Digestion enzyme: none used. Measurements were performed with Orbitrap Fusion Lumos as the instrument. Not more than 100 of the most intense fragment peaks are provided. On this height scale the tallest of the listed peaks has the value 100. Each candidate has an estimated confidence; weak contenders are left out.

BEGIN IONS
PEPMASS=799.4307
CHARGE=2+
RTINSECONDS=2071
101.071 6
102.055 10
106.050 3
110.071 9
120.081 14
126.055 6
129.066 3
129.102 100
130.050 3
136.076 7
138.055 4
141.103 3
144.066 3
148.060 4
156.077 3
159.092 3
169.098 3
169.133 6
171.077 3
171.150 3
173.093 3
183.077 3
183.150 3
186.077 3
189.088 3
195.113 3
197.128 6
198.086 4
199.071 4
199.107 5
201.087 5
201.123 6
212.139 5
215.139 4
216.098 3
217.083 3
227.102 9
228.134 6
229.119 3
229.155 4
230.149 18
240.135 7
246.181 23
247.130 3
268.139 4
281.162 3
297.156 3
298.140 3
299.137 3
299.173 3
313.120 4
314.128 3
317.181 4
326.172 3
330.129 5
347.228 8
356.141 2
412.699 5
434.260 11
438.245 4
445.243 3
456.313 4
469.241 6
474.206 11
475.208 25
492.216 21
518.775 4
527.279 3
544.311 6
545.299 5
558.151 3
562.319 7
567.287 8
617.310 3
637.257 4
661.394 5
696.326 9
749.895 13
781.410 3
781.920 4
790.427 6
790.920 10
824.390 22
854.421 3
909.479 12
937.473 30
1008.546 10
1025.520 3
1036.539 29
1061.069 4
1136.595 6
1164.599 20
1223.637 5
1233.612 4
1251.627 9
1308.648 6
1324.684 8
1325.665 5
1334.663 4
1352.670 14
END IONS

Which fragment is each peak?
y2+ +KV (246.181) | y3+ +T (347.228) | y4+ +S (434.260) | y5+ +Q (562.319) | y6+ +V (661.394) | b2+ +(pyro)-QR (268.139) | b4+ +AV (438.245) | b5+ +E (567.287) | b6+ +E (696.326) | b7+ +Q (824.390) | b7++ (412.699) | b8+ +I (937.473) | b8++ (469.241) | b9+ +V (1036.539) | b9++ (518.775) | b10+ +Q (1164.599) | b11+ +S (1251.627) | b12+ +T (1352.670) | y2-NH3+ (229.155) | y5-H2O+ (544.311) | b11-H2O+ (1233.612) | b11-H2O++ (617.310) | b12-H2O+ (1334.663) | a8+ (909.479) | a9+ (1008.546) | a11+ (1223.637) | a12+ (1324.684) | precursor-H2O++ (790.427) | precursor-NH3++ (790.920) | STK-H2O internal (299.173) | STK internal (317.181) | QSTK internal (445.243) | immonium Q (101.071) | immonium E (102.055)

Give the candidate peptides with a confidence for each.
1) (pyro)-QRAVEEQIVQSTKV (0.99)

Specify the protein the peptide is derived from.
Aspartate, glycine, lysine and serine-rich protein (LOC103512488, A0A3Q0IZR5), residues 594 to 607.